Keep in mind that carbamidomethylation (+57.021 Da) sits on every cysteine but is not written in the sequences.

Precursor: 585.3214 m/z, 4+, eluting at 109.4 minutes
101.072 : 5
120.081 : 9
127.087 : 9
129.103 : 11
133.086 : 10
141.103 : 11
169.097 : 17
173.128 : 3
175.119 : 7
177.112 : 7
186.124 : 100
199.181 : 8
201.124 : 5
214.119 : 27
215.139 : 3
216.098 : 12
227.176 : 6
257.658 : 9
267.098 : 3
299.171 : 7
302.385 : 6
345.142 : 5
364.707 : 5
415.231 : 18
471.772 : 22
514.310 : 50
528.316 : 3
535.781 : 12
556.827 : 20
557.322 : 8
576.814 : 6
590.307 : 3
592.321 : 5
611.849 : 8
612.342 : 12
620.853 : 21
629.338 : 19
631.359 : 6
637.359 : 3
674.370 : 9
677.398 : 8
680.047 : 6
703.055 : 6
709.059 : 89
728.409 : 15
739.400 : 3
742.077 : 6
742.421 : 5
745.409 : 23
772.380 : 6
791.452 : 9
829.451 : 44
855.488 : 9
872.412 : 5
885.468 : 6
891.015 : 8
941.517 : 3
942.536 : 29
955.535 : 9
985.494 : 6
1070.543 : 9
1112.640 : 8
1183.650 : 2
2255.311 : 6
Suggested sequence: NVSQEAKDLIQGLLTVDPNKR
Conf.: very strong
Other candidates: nothing close
Formula: C100H172N30O34 | Calculated monoisotopic mass: 2337.2652 Da | Intensity explained: 75% | Backbone bonds with an ion: 17 of 20 | Protein match: Ribosomal protein S6 kinase alpha-5 (RPS6KA5, O75582) | Protein positions: 655-675 | Precursor neutral mass: 2337.256 Da | Stretches of unproven order: A6-K7, P18-K20
Fragment assignments: y1 (175.12), y4 (514.31), y4(2+) (257.66), y5 (629.34), y6 (728.41), y6(2+) (364.71), y7 (829.45), y7(2+) (415.23), y8 (942.54), y8(2+) (471.77), y9(2+) (528.32), y10 (1112.64), y10(2+) (556.83), y11(2+) (620.85), y12(2+) (677.40), y14(2+) (791.45), y16(2+) (891.02), y17(2+) (955.54), y17(3+) (637.36), y18(3+) (680.05), y19(3+) (709.06), y20(3+) (742.08), b2 (214.12), b8 (872.41), b9 (985.49), y11-H2O(2+) (611.85), y11-NH3(2+) (612.34), a2 (186.12), internal TV-CO (173.13), internal LI-CO (199.18), internal TV (201.12), internal LT (215.14), internal SQ (216.10), internal LI (227.18), internal IQG (299.17), internal SQE (345.14), imm(Q) (101.07)

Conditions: This sample is of Homo sapiens origin. The sample: material: cultured breast cancer cells. Proteolysis: trypsin. Fragmentation was carried out by HCD.